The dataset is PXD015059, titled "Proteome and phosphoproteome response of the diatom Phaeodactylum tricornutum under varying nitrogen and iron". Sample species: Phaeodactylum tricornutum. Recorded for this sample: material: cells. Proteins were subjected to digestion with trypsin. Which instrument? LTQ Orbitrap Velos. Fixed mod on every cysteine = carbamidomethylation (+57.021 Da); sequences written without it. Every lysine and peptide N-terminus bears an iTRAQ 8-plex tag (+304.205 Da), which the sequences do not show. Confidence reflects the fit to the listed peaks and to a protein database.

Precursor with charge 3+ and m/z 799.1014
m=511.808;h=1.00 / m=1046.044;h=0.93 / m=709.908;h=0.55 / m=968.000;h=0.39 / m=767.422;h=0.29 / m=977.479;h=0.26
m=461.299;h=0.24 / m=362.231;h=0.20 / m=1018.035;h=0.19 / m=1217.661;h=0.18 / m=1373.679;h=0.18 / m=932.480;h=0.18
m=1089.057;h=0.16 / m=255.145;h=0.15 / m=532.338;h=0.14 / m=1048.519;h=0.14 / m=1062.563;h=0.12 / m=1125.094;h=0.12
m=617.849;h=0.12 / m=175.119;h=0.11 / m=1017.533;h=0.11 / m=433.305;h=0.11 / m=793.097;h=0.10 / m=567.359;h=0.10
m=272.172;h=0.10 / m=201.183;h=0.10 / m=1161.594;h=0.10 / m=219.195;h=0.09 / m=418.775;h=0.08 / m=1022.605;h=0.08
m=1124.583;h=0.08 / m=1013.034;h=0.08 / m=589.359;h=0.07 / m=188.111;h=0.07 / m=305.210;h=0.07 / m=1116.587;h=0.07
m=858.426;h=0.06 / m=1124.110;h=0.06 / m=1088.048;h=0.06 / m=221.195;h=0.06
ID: GVAGSGEDALPDGERLPVVPR
Chance of being right: 0.99
Intensity explained: 75%
Bonds covered: 15 of 20
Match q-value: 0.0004
Observed mass: 2394.282 Da
Fragment assignments: y1+ at 175.119, y2+ at 272.172, y5+ at 567.359, y7++ at 418.775, y9+ at 1022.605, y9++ at 511.808, y11++ at 617.849, y13++ at 709.908, y14++ at 767.422, y18++ at 932.480, y19++ at 968.000, y20++ at 1017.533, b1+ at 362.231, b2+ at 461.299, b3+ at 532.338, b4+ at 589.359, b8+ at 977.479, b9+ at 1048.519, b10+ at 1161.594, b12+ at 1373.679, b15++ at 858.426, b18++ at 1013.034, b19++ at 1062.563, y2-NH3+ at 255.145, y11-NH3+ at 1217.661, a2+ at 433.305, parent-H2O+++ at 793.097, intact tag at 305.210, y20++ isotope at 1018.035